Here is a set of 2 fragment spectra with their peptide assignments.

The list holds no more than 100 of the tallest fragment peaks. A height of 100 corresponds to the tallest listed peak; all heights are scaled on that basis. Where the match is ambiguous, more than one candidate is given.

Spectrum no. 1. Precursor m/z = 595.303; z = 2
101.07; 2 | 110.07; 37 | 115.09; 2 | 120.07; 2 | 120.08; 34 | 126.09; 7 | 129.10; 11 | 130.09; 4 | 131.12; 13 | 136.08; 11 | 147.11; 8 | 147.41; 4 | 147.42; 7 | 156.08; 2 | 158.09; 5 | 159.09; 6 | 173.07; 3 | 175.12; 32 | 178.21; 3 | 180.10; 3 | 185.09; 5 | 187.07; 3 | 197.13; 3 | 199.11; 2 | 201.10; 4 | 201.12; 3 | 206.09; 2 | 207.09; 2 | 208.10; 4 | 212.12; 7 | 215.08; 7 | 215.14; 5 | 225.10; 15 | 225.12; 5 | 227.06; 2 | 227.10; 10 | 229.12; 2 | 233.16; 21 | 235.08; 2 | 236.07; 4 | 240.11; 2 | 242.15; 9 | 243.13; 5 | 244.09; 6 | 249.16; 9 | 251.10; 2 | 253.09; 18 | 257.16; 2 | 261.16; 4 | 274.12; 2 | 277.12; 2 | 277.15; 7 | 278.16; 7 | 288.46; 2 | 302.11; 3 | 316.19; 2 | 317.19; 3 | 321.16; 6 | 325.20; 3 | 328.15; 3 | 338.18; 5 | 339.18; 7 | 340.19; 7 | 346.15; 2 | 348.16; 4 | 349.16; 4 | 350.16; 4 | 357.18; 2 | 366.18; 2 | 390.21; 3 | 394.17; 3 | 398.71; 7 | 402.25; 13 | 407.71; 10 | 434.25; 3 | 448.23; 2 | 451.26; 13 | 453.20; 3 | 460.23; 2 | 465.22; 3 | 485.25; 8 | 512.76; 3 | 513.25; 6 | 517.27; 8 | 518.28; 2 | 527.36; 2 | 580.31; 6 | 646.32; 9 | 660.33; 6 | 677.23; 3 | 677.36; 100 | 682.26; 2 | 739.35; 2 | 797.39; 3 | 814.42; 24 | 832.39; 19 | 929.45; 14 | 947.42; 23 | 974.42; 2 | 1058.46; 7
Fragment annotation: [(175.12, "y1 +R"), (338.18, "y2 +Y"), (451.26, "y3 +I"), (580.31, "y4 +E"), (677.36, "y5 +P"), (339.18, "y5++"), (814.42, "y6 +H"), (407.71, "y6++"), (929.45, "y7 +D"), (465.22, "y7++"), (261.16, "b2 +FL"), (513.25, "b4 +DH"), (739.35, "b6 +PE"), (158.09, "y1-NH3"), (321.16, "y2-NH3"), (434.25, "y3-NH3"), (660.33, "y5-NH3"), (797.39, "y6-NH3"), (398.71, "y6-H2O++"), (512.76, "y8-H2O++"), (233.16, "a2"), (485.25, "a4"), (199.11, "internal PE-CO"), (201.12, "internal LD-CO"), (215.14, "internal EI-CO"), (225.10, "internal DH-CO"), (225.12, "internal EI-H2O"), (227.10, "internal PE"), (229.12, "internal LD"), (243.13, "internal EI"), (249.16, "internal IY-CO"), (253.09, "internal DH"), (277.15, "internal IY"), (340.19, "internal PEI"), (366.18, "internal LDH"), (110.07, "imm(H)"), (120.08, "imm(F)"), (136.08, "imm(Y)")]
Sequences that fit: {"FLDHPEIYR": 0.99}
Probably co-isolated: LQDWEDQVR (2+), giving b2 242.15, b3 357.18, y3 402.25, y5 646.32, y6 832.39, y7 947.42

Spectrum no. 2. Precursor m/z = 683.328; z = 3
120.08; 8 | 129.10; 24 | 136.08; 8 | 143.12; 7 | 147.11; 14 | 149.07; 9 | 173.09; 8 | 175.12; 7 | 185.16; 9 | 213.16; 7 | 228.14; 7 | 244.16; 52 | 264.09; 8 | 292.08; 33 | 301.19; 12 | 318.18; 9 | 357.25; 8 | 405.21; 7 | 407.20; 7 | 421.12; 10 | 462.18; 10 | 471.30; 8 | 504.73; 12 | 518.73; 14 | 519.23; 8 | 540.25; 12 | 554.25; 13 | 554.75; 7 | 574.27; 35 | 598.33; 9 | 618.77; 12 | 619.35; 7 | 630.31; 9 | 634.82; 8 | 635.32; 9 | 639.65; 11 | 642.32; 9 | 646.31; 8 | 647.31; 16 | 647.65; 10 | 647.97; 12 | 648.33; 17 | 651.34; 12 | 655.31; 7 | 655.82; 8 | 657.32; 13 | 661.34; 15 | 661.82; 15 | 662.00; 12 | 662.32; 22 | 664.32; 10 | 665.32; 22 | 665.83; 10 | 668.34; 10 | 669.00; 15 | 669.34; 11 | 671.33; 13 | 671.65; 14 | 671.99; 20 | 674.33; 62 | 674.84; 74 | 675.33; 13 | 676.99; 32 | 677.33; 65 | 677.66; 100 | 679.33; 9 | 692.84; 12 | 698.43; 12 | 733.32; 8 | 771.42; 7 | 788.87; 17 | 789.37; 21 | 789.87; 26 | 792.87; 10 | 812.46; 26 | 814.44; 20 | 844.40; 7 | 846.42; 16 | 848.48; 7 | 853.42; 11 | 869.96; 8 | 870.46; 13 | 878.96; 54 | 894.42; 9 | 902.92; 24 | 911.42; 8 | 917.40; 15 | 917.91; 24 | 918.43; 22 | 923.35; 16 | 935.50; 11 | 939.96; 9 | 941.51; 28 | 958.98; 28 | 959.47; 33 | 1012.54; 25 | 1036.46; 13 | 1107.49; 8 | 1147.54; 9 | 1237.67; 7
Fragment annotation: [(147.11, "y1 +K"), (244.16, "y2 +P"), (357.25, "y3 +L"), (471.30, "y4 +N"), (698.43, "y6 +NL"), (812.46, "y7 +N"), (941.51, "y8 +E"), (1012.54, "y9 +A"), (814.44, "y15++"), (878.96, "y16++ +E"), (958.98, "y17++ +C(cam)"), (639.65, "y17+++"), (292.08, "b2 +MC(cam)"), (421.12, "b3 +E"), (923.35, "b8"), (462.18, "b8++"), (1036.46, "b9 +L"), (518.73, "b9++"), (1107.49, "b10 +A"), (554.25, "b10++"), (618.77, "b11++ +E"), (902.92, "b16++"), (129.10, "y1-H2O"), (869.96, "y16-H2O++"), (870.46, "y16-NH3++"), (264.09, "a2"), (677.33, "prec-H2O+++"), (677.66, "prec-NH3+++")]
Sequences that fit: {"MC(cam)ESSKEALAENNLNLPK": 0.99}

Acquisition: Dissociation method: HCD. Material: synthetic peptides.